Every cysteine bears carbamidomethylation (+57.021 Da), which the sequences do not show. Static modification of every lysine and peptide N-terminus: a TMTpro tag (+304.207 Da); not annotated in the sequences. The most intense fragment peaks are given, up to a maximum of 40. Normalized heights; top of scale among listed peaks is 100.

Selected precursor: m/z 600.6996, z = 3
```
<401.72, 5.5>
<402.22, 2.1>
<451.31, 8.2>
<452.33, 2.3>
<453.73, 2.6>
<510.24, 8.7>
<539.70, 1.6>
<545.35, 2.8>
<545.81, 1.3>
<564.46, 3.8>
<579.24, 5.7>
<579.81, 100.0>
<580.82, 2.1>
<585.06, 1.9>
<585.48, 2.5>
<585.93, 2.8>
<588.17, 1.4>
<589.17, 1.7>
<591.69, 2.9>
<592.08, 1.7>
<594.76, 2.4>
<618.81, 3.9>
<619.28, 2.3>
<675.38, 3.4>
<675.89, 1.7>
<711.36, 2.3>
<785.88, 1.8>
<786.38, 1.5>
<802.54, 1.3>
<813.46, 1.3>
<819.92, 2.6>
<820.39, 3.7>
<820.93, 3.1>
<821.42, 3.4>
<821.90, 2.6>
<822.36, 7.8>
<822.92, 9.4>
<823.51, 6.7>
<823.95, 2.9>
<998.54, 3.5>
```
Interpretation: RILDSAEFIK [fairly confident]
Elemental formula: C70[13C]14H140N16[15N]4O22 | Mass error: -1.8 ppm | Matched intensity: 13% | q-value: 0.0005 | Precursor neutral mass: 1799.077 Da
Matched peaks: 451.31 y1 | 564.46 y2 | 711.36 y3 | 998.54 y6 | 545.35 b7^2 | 618.81 b8^2 | 675.38 b9^2 | 452.33 y1 13C

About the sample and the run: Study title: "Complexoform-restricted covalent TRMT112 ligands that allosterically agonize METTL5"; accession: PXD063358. This one is from Homo sapiens. Recorded for this sample: strain: Ramos; material: cells; extract: streptavidin enrichment of probe-labelled proteins (protein-directed ABPP); method: TMT multiplex, MS3, Orbitrap; multiplexed conditions: DMSO or competitors FWG-1A, FWG-1B, FWG-2A, FWG-2B (50 µM, 3 h) followed by alkyne probes FWG-3A, FWG-3B, FWG-4A, FWG-4B (10 µM, 1 h); fraction: 08. The protease used was trypsin. Fragmentation method: CID. The fragment scans are low resolution (about ±0.5 m/z).